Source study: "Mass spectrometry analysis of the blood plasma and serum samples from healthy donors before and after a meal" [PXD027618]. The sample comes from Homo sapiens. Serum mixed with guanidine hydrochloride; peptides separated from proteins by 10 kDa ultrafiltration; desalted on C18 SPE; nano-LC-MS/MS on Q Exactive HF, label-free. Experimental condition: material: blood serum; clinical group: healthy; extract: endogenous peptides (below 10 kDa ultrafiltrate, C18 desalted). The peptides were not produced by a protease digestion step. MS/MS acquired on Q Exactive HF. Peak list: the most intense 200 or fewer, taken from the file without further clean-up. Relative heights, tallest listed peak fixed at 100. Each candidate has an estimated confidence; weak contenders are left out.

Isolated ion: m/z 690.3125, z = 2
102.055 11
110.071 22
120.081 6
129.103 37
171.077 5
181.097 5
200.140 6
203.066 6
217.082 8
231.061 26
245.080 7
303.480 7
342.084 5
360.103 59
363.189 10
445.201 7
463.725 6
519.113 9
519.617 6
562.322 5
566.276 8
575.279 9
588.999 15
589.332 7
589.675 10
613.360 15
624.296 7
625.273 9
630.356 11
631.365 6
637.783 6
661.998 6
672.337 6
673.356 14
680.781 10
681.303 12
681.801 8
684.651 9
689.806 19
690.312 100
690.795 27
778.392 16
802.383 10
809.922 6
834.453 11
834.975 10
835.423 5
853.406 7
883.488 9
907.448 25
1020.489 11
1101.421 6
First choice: DDEIESEAKKES
Confidence: very strong
Not ruled out: none
Calculated monoisotopic mass: 1378.6100 Da
Error: +0.3 ppm
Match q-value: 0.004
Order taken from the database: S6-E7, A8-K9, K10-E11
Fragment annotation:
- p(2+), 690.312
- b3, 360.103
- b2, 231.061
- y8, 907.448
- y7, 778.392
- y6-H2O, 673.356
- p-H2O(2+), 681.303
- Imm-E, 102.055
- y3, 363.189
- y10(2+), 575.279
- y10-H2O(2+), 566.276
- p-H2O(2+) 13C, 681.801
- y2-H2O, 217.082
- y11-NH3(2+), 624.296
- b11(2+), 637.783
- a2, 203.066
- AK internal, 200.140
- y5, 562.322